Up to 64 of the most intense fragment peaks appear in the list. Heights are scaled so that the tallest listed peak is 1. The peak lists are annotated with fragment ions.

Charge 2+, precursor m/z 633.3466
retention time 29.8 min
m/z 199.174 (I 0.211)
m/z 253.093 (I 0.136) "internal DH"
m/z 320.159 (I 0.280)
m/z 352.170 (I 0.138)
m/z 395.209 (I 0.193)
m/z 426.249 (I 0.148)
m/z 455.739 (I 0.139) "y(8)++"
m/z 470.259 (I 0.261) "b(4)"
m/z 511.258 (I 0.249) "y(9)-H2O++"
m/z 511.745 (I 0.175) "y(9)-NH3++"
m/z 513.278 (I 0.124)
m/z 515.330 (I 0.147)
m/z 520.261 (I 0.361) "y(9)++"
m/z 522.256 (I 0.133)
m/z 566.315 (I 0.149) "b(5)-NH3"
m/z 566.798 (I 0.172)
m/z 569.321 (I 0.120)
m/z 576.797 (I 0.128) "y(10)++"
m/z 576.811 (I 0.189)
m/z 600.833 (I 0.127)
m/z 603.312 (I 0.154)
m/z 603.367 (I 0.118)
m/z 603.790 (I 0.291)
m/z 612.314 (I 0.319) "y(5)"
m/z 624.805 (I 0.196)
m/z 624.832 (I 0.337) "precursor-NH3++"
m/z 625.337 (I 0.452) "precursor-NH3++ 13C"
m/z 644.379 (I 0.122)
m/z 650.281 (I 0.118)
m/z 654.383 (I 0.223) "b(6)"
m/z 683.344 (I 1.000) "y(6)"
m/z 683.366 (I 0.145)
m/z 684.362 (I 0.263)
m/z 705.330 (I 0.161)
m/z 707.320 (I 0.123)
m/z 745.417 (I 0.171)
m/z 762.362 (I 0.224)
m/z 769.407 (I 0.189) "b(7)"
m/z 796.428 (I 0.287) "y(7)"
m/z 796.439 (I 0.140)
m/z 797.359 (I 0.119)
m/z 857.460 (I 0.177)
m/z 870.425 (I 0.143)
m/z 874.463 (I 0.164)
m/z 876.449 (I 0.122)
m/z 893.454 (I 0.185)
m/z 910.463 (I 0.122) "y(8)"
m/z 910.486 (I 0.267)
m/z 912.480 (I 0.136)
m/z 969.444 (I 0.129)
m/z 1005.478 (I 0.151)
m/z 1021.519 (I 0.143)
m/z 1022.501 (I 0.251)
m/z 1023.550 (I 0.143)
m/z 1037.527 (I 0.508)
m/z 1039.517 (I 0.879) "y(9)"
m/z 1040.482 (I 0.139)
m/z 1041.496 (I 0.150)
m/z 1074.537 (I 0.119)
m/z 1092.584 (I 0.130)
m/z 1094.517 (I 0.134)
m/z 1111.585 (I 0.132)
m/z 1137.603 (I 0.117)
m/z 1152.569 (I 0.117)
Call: LIENIADHVNK (prob. 99%)
Mass error: +0.9 ppm | Intensity explained: 41% | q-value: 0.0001 | Source protein: DNA topoisomerase (ATP-hydrolyzing) (NEF87_004585, A0ABY6HXQ4) | Neutral mass: 1264.679 Da | Residues the ladder does not order: H8-K11
Probable co-eluting peptide: TKYETELNLR (2+, m/z 633.84): y(4) 515.330, b(4) 522.256, y(6) 745.417, y(7) 874.463, y(8) 1037.527

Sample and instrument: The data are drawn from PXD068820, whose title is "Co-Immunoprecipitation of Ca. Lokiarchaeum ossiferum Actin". Taxonomy: Candidatus Lokiarchaeum ossiferum. Sample conditions: material: formaldehyde-crosslinked cell lysate; treatment: anti-Lokiactin antibody pull-down; extract: immunoprecipitation, on-bead digest. Proteins were cut into peptides with trypsin. Measurements were performed with timsTOF HT as the instrument.